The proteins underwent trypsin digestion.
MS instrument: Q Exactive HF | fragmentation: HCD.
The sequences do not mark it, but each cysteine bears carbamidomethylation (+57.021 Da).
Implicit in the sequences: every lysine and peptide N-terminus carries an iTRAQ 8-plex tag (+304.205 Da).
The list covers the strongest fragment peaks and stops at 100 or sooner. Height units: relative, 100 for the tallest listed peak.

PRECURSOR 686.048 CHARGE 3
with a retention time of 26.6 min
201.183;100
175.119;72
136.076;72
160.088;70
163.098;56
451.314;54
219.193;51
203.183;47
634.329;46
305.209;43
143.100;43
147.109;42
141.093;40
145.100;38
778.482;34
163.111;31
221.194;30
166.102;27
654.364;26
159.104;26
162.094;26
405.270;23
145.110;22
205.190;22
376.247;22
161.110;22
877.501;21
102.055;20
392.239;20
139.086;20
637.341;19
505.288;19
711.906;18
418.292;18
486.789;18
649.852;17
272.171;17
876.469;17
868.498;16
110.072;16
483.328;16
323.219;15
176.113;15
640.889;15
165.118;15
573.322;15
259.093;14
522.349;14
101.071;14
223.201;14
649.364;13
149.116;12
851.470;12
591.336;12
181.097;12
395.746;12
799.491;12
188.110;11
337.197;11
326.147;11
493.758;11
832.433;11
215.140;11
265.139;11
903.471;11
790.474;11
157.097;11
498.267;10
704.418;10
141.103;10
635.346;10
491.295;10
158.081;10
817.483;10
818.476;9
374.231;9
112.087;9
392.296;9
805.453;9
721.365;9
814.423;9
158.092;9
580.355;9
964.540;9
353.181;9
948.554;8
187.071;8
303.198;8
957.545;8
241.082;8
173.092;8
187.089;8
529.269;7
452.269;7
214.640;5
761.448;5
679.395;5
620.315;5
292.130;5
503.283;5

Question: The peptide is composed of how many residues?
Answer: 16 residues.

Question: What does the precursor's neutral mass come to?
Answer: In daltons, 2055.122, from (m/z − 1.00728) × 3.

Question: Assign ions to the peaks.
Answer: {"175.119": "y1 +R", "272.171": "y2 +P", "214.640": "y3^2+ +R", "654.364": "y5 +PE", "868.498": "y7 +TL", "491.295": "y8^2+ +L", "711.906": "y13^2+", "376.247": "b1 +A", "505.288": "b2 +E", "634.329": "b3 +E", "832.433": "b5 +PT", "903.471": "b6 +A", "158.092": "y1-NH3", "637.341": "y5-NH3", "851.470": "y7-NH3", "814.423": "b5-H2O", "102.055": "imm. E", "112.087": "imm. R-NH3"}

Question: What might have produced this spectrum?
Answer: AEEPTATALTLPERPR (0.99)

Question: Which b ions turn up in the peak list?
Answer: b1, b2, b3, b5 and b6.

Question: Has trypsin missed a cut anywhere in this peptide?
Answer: It has none.